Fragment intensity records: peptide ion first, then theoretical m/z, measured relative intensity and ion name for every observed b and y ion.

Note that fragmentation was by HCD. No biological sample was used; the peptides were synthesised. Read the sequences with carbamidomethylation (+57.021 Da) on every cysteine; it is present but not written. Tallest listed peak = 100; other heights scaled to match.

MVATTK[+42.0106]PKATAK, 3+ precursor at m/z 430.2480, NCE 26
147.113|6.0 = y1 / 218.150|2.0 = y2 / 231.116|16.0 = b2 /
302.153|2.0 = b3 / 319.198|1.0 = y3 / 390.235|2.0 = y4 /
393.248|5.0 = y7++ / 443.771|15.0 = y8++ / 494.295|25.0 = y9++ /
529.814|100.0 = y10++ / 579.348|25.0 = y11++ / 615.382|27.0 = y6 /
785.488|5.0 = y7 / 886.536|8.0 = y8 / 987.583|2.0 = y9

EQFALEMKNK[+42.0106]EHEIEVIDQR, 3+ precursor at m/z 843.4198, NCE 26
175.119|4.0 = y1 / 258.108|21.0 = b2 / 303.178|100.0 = y2 /
405.177|11.0 = b3 / 418.204|5.0 = y3 / 476.214|8.0 = b4 /
531.289|5.0 = y4 / 569.796|11.0 = y9++ / 589.298|2.0 = b5 /
630.357|7.0 = y5 / 634.318|1.0 = y10++ / 718.341|4.0 = b6 /
719.370|2.0 = y11++ / 759.400|16.0 = y6 / 764.367|8.0 = b12++ /
776.392|12.0 = y12++ / 828.888|13.0 = b13++ / 840.439|15.0 = y13++ /
872.484|16.0 = y7 / 885.430|6.0 = b14++ / 905.959|23.0 = y14++ /
949.951|10.0 = b15++ / 970.481|39.0 = y15++ / 999.485|7.0 = b16++ /
1001.526|10.0 = y8 / 1027.023|35.0 = y16++ / 1062.541|38.0 = y17++ /
1113.541|36.0 = b18++ / 1136.076|41.0 = y18++ / 1138.585|11.0 = y9 /
1267.628|4.0 = y10 / 1390.667|4.0 = b11

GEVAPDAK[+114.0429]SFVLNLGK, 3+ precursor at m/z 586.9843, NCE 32
147.113|6.0 = y1 / 187.071|56.0 = b2 / 204.134|20.0 = y2 /
286.140|43.0 = b3 / 317.218|15.0 = y3 / 357.177|9.0 = b4 /
431.261|19.0 = y4 / 544.345|29.0 = y5 / 560.330|3.0 = y9++ /
595.848|5.0 = y10++ / 643.414|21.0 = y6 / 653.362|4.0 = y11++ /
701.888|100.0 = y12++ / 737.407|30.0 = y13++ / 790.482|13.0 = y7 /
877.514|37.0 = y8 / 1119.652|10.0 = y9 / 1190.689|6.0 = y10 /
1305.716|7.0 = y11

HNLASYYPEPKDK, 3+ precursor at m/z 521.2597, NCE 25
147.113|2.0 = y1 / 244.147|2.0 = y4++ / 252.109|3.0 = b2 /
262.140|1.0 = y2 / 343.666|3.0 = b6++ / 357.195|50.0 = y6++ /
365.193|2.0 = b3 / 425.198|3.0 = b7++ / 436.230|4.0 = b4 /
438.727|13.0 = y7++ / 473.725|1.0 = b8++ / 487.287|27.0 = y4 /
523.262|15.0 = b5 / 599.293|1.0 = y10++ / 616.330|5.0 = y5 /
655.835|2.0 = y11++ / 686.326|67.0 = b6 / 708.333|5.0 = b12++ /
712.856|3.0 = y12++ / 713.383|100.0 = y6 / 849.389|24.0 = b7 /
876.446|6.0 = y7 / 1075.484|2.0 = b9

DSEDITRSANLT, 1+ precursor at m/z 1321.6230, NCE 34
203.066|3.0 = b2 / 332.109|7.0 = b3 / 447.136|34.0 = b4 /
560.220|14.0 = b5 / 661.268|7.0 = b6 / 661.363|7.0 = y6 /
762.410|8.0 = y7 / 817.369|20.0 = b7 / 875.495|100.0 = y8 /
904.401|6.0 = b8 / 975.438|4.0 = b9 / 990.521|23.0 = y9 /
1089.481|11.0 = b10 / 1119.564|2.0 = y10 / 1202.565|15.0 = b11 /
1206.596|79.0 = y11

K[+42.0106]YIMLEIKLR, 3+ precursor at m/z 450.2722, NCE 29
175.119|16.0 = y1 / 208.653|3.0 = y3++ / 265.195|41.0 = y4++ /
288.203|34.0 = y2 / 329.716|6.0 = y5++ / 334.176|32.0 = b2 /
386.258|43.0 = y6++ / 416.298|66.0 = y3 / 447.260|46.0 = b3 /
451.778|76.0 = y7++ / 508.320|100.0 = y8++ / 529.382|67.0 = y4 /
578.301|22.0 = b4 / 589.852|53.0 = y9++ / 658.425|80.0 = y5 /
691.385|8.0 = b5 / 771.509|86.0 = y6 / 820.427|7.0 = b6 /
902.549|75.0 = y7

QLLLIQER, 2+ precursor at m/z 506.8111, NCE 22
175.119|6.0 = y1 / 242.150|40.0 = b2 / 273.156|1.0 = y4++ /
304.162|12.0 = y2 / 329.698|12.0 = y5++ / 355.234|23.0 = b3 /
386.240|18.0 = y6++ / 432.220|80.0 = y3 / 442.782|2.0 = y7++ /
468.318|8.0 = b4 / 545.304|100.0 = y4 / 581.402|2.0 = b5 /
658.388|46.0 = y5 / 771.472|46.0 = y6 / 884.556|3.0 = y7